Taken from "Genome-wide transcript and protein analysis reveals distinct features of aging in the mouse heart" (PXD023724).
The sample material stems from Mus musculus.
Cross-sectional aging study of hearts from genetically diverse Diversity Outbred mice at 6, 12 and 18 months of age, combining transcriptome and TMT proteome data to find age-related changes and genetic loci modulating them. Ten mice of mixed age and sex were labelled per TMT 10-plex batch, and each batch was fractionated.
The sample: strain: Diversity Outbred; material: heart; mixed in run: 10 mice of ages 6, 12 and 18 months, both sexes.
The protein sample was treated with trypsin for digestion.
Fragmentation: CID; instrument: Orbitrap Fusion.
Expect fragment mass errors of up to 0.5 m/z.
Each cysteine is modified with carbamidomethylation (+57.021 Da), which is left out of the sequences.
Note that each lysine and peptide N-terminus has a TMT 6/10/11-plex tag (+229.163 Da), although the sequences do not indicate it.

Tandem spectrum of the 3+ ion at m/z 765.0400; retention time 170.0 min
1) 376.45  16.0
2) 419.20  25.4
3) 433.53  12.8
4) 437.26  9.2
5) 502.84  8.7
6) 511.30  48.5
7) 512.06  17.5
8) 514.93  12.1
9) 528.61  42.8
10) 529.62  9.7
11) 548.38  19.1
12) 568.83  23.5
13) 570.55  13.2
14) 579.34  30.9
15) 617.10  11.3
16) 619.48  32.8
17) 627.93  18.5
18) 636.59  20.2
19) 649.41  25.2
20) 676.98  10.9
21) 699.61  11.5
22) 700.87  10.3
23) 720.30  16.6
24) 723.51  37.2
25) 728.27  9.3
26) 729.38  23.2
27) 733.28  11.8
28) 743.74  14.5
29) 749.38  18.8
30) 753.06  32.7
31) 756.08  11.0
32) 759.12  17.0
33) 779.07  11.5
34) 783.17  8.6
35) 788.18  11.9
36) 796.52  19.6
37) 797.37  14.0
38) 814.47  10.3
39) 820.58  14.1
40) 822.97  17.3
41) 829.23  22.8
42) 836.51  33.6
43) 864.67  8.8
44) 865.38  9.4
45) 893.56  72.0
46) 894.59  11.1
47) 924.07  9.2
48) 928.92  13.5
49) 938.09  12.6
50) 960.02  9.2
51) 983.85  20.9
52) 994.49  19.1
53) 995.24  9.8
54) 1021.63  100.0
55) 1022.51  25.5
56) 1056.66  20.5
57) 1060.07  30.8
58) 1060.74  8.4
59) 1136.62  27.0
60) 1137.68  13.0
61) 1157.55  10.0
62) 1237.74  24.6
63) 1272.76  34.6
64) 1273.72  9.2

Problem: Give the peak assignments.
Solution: 511.30 (y8^2+), 548.38 (y4), 568.83 (y9^2+), 570.55 (b8-H2O^2+), 579.34 (b8^2+), 619.48 (y10^2+), 627.93 (b9-H2O^2+), 649.41 (y5), 700.87 (y11^2+), 723.51 (b4), 729.38 (y12^2+), 749.38 (b11^2+), 796.52 (y6), 822.97 (b12^2+), 836.51 (b5), 864.67 (b13-H2O^2+), 893.56 (b6), 894.59 (b6 M+1), 938.09 (b14^2+), 994.49 (b15^2+), 1021.63 (y8), 1022.51 (y8 M+1), 1056.66 (b7), 1060.07 (b16^2+), 1136.62 (y9), 1137.68 (y9 M+1), 1237.74 (y10), 1272.76 (b9), 1273.72 (b9 M+1)

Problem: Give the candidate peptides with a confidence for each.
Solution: FTNMLGYTDPQFTELMR
Match confidence: firm